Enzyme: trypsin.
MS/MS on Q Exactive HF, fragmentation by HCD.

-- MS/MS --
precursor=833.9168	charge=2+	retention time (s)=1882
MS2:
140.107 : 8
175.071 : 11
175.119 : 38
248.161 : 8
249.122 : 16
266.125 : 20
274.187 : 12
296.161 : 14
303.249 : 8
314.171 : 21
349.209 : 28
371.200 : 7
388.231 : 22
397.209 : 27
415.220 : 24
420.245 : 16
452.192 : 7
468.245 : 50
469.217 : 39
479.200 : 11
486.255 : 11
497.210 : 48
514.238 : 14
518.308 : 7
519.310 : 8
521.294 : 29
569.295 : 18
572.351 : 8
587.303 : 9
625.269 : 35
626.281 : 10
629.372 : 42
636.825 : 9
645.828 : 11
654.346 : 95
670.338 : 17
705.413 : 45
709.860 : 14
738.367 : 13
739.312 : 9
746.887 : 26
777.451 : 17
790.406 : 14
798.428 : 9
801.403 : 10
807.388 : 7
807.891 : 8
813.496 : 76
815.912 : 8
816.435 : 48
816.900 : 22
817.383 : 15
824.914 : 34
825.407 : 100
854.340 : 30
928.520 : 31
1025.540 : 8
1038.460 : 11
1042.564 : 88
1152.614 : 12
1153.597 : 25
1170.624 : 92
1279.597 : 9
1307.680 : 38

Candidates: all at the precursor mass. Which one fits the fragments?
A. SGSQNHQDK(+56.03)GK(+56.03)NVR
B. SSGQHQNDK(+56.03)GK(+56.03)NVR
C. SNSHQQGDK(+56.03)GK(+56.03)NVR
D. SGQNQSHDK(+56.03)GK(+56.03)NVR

SSGQHQNDK(+56.03)GK(+56.03)NVR, option B. b and y ions matched in the spectrum: 14 for A, 20 for B, 12 for C and 13 for D.

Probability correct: 90%
Matched peaks: 175.071 b2; 175.119 y1; 266.125 int(QH); 274.187 y2; 371.200 y3-NH3; 388.231 y3; 469.217 a5; 479.200 b5-H2O; 497.210 b5; 572.351 y4; 625.269 b6; 629.372 y5; 645.828 y10-NH3²⁺; 654.346 y10²⁺; 709.860 y11-NH3²⁺; 738.367 y12-NH3²⁺; 739.312 b7; 746.887 y12²⁺; 790.406 y13²⁺; 813.496 y6; 824.914 p-H2O²⁺; 825.407 p-NH3²⁺; 854.340 b8; 928.520 y7; 1025.540 y8-NH3; 1038.460 b9; 1042.564 y8; 1152.614 y9-H2O; 1153.597 y9-NH3; 1170.624 y9; 1279.597 b11; 1307.680 y10